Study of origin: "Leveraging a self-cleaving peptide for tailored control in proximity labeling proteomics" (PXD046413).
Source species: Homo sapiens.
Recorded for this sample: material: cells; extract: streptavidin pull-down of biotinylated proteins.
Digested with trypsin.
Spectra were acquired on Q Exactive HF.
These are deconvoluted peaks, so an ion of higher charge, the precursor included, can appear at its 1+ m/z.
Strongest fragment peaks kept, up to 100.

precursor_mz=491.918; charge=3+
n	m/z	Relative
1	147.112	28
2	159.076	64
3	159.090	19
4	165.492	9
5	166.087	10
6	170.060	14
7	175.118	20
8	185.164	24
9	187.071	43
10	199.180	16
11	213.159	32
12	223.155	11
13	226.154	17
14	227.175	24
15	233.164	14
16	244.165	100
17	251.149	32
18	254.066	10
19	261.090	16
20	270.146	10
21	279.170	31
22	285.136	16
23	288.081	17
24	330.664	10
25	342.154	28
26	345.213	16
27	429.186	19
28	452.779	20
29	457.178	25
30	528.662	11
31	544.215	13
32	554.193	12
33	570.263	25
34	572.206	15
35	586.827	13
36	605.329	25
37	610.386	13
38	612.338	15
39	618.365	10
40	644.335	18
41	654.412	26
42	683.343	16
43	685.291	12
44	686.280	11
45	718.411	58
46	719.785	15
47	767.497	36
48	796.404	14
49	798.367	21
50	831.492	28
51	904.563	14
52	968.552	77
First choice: ADDGFHLLLM[Oxidation]TPK - confident
Modifications: oxidation on M10
Calculated mass: 1472.7334 Da
Explained intensity: 54%
Cleavages seen: 9 of 12
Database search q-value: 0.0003
Annotation: y1 147.112; a2 159.076; b2 187.071; y2-H2O 226.154; y2 244.165; int DDG 288.081; int GFH 342.154; y3 345.213; int DGFH 457.178; y10++ 586.827; y5 605.329; y11-CH4SO++ 612.338; y11++ 644.335; y6-CH4SO 654.412; y6 718.411; y7-CH4SO 767.497; y7 831.492; y8-CH4SO 904.563; y8 968.552